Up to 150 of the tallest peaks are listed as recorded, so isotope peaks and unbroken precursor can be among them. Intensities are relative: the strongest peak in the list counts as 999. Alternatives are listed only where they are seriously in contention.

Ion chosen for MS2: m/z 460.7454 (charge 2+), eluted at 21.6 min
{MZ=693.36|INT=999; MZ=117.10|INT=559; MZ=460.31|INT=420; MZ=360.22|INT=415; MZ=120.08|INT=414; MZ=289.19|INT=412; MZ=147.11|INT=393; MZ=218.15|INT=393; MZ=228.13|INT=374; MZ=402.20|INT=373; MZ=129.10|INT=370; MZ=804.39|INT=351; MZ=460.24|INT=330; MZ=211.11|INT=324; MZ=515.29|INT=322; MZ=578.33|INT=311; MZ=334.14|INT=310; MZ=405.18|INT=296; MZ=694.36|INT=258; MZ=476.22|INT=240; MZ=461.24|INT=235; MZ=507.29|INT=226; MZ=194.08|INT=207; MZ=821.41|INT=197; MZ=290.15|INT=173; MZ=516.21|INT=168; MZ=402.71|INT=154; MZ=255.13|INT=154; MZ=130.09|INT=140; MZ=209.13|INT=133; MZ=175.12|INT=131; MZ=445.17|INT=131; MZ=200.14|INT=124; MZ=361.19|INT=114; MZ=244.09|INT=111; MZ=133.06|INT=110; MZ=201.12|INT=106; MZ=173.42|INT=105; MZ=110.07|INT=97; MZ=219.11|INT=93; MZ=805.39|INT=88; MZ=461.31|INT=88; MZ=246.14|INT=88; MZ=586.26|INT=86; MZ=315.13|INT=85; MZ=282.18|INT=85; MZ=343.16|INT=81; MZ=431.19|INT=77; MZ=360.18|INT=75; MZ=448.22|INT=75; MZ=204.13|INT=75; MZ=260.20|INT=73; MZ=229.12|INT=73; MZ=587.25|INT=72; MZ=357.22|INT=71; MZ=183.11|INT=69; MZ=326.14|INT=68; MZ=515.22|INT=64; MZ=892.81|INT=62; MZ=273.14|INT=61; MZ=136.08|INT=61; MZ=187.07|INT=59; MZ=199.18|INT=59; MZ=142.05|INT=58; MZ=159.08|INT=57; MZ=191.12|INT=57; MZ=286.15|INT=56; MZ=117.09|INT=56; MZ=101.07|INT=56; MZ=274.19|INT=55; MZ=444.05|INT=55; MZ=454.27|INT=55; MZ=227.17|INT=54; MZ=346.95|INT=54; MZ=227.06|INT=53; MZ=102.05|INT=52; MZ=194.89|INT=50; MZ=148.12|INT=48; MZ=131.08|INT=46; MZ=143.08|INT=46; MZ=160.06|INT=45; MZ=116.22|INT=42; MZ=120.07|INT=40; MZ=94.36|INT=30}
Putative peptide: VQDAFAAAK 99%
PTMs: none
Molecular formula: C41H65N11O13
Monoisotopic mass: 919.4763 Da
Precursor mass error: -0.1 ppm
Share of listed intensity explained: 60%
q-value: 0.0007
Source protein: Large neutral amino acids transporter small subunit 1 (Slc7a5, Q9Z127)
Species: Mus musculus
Observed mass: 919.476 Da
Order taken from the database: none
Ion assignments: 147.11 (y1); 218.15 (y2); 289.19 (y3); 360.22 (y4); 507.29 (y5); 578.33 (y6); 693.36 (y7); 821.41 (y8); 228.13 (b2); 343.16 (b3); 129.10 (y1-H2O); 130.09 (y1-NH3); 201.12 (y2-NH3); 804.39 (y8-NH3); 402.20 (y8-H2O²⁺); 211.11 (b2-NH3); 326.14 (b3-NH3); 200.14 (a2); 143.08 (internal AA); 159.08 (internal DA-CO); 187.07 (internal DA); 191.12 (internal AF-CO); 219.11 (internal AF); 244.09 (internal QD); 290.15 (internal AFA); 315.13 (internal QDA); 334.14 (internal DAF); 361.19 (internal AFAA); 405.18 (internal DAFA); 101.07 (immonium Q); 120.08 (immonium F); 148.12 (y1 13C); 402.71 (y8-H2O²⁺ 13C); 694.36 (y7 13C); 805.39 (y8-NH3 13C)

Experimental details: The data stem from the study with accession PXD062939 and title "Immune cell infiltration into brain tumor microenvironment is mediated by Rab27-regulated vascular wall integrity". Species sampled: Mus musculus. Recorded for this sample: genotype: Rab27a/b double heterozygous; time: 3 months of age. The peptides come from proteins digested with trypsin. MS instrument: Orbitrap Fusion.